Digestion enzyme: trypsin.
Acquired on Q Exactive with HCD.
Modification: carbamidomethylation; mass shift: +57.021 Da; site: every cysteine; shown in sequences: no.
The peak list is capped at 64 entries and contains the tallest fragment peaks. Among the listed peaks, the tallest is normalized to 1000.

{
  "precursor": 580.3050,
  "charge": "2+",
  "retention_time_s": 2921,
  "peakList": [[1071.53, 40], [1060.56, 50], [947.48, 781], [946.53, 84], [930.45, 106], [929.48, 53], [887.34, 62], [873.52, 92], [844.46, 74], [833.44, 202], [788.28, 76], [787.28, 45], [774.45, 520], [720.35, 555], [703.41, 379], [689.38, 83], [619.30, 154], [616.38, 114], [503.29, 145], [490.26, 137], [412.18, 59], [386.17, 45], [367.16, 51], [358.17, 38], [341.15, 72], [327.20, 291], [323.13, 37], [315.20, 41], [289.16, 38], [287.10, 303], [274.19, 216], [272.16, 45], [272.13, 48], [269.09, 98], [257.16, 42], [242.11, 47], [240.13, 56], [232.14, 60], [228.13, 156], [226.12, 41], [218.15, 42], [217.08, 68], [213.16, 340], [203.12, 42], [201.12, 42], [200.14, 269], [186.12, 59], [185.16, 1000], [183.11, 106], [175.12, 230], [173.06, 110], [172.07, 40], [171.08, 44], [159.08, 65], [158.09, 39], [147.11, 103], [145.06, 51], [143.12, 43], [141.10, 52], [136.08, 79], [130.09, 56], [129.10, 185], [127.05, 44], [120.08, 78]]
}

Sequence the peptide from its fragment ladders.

Since the precursor at m/z 580.3050 has charge 2+, its neutral mass is 1158.595 Da.

y series (read from the C-terminus; start 19.018, water plus a proton):
y1 175.12: +156.10 = R
y2 289.16: +114.04 = N
y4 503.29: +214.13 = a gap consistent with L/I + T
y5 616.38: +113.09 = L/I
y6 703.41: +87.03 = S
y7 774.45: +71.04 = A
y8 873.52: +99.07 = V
Delta mass, final y ion to intact peptide (MH+): 286.08 = a gap of unknown composition

Starting from a proton (1.007), the b series reads from the N-terminus:
b2 173.06: +172.05 = a gap consistent with D + G
b3 287.10: +114.04 = N
b4 386.17: +99.07 = V

Result: <gap 172.05>NVASL<gap 214.13>NR, incomplete where a mass is shown. Any L could be I.

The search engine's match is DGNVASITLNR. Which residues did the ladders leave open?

172.05: DG, 172.048 by calculation
214.13: TL, 214.132 by calculation
The peptide's calculated mass is 1158.599 Da.

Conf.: firm
Annotated peaks:
y1	175.12
y2	289.16
y4	503.29
y5	616.38
y6	703.41
y7	774.45
y8	873.52
b2	173.06
b3	287.10
b4	386.17
y1-NH3	158.09
y2-NH3	272.13
b3-H2O	269.09
a2	145.06
a4	358.17
int(ASI)	272.16